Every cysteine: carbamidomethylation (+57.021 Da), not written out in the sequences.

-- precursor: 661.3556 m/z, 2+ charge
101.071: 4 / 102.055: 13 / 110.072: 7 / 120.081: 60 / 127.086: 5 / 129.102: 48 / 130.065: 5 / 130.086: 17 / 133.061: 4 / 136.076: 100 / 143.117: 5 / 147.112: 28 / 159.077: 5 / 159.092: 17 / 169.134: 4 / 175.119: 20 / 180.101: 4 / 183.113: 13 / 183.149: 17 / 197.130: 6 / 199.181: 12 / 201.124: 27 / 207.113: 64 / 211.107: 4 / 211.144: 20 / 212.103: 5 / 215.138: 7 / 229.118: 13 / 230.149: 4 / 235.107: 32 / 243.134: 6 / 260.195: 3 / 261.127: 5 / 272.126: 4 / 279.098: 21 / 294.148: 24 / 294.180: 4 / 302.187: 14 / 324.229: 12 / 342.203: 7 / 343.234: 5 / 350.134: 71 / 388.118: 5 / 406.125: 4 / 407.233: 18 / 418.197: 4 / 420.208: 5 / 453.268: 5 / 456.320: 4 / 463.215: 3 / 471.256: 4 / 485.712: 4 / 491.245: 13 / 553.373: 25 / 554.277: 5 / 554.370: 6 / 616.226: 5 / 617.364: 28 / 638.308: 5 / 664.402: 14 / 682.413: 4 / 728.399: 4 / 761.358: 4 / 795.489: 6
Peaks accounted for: E immonium 102.055; y1-18 129.102; y1-17 130.086; Y immonium 136.076; y1 147.112; internal PI-28 183.149; internal DL-28 201.124; a2 207.113; internal PI 211.144; internal IE-28 215.138; internal DL 229.118; y2-64 230.149; b2 235.107; internal IE 243.134; internal IM[Oxidation] 261.127; internal YD 279.098; y2 294.148; internal PII 324.229; internal DLI 342.203; y3-64 343.234; b3 350.134; y3 407.233; internal LIEP 453.268; y4-64 456.320; b4 463.215; y5-64 553.373; y5 617.364; y6-64 682.413; y6-18 728.399
Putative peptide: AYDLIEPIIM[Oxidation]K 99%
Modified residues: oxidation on M10
Calculated monoisotopic mass: 1320.6999 Da
Intensity explained: 69%
Bond coverage: 7 of 10
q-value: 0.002
From protein: phosphogluconate dehydrogenase (NADP(+)-dependent, decarboxylating) (PTTT1_LOCUS53780, A0A8J9T7Q1)
Protein positions: 129-139
Taxon: Phaeodactylum tricornutum

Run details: Taxonomy: Phaeodactylum tricornutum. The sample: strain: Pt1 CCMP2561; material: cells; time: 7 days. Proteolysis was carried out with trypsin. Peptides were fragmented with HCD and the spectra were recorded on Q Exactive HF.